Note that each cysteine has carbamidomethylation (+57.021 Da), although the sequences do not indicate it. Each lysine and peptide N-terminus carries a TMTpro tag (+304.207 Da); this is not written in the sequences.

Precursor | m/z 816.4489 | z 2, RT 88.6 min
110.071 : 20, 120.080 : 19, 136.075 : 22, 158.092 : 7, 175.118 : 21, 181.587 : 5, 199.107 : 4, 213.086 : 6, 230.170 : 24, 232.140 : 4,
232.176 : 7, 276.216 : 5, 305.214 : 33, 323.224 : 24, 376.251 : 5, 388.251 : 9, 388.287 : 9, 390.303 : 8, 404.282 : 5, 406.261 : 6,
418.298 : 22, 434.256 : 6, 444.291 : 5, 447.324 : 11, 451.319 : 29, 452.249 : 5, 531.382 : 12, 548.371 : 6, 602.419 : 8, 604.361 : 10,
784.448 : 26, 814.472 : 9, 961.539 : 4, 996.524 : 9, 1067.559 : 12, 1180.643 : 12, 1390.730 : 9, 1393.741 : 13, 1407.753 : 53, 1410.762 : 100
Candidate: M(ox)IAGANFYIVGR 99%
Modifications: oxidation on M1; Elemental formula: C68[13C]7H119N17[15N]2O19S; Theoretical neutral mass: 1630.8826 Da; Backbone bonds with an ion: 6 of 11; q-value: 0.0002
Peak identities:
- 120.080: F immonium
- 136.075: Y immonium
- 158.092: y1-NH3
- 175.118: y1
- 232.140: y2
- 305.214: cleaved tag
- 444.291: y4
- 452.249: b1
- 784.448: prec-CH4SO^2
- 814.472: b6-CH4SO
- 961.539: b7-CH4SO
- 996.524: y9
- 1067.559: y10
- 1180.643: y11

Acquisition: This one is from Mus musculus. Sample details: material: chondrocytes; extract: total protein (unenriched); fraction: 01. The sample was digested using trypsin. Analysis was carried out on Orbitrap Fusion Lumos.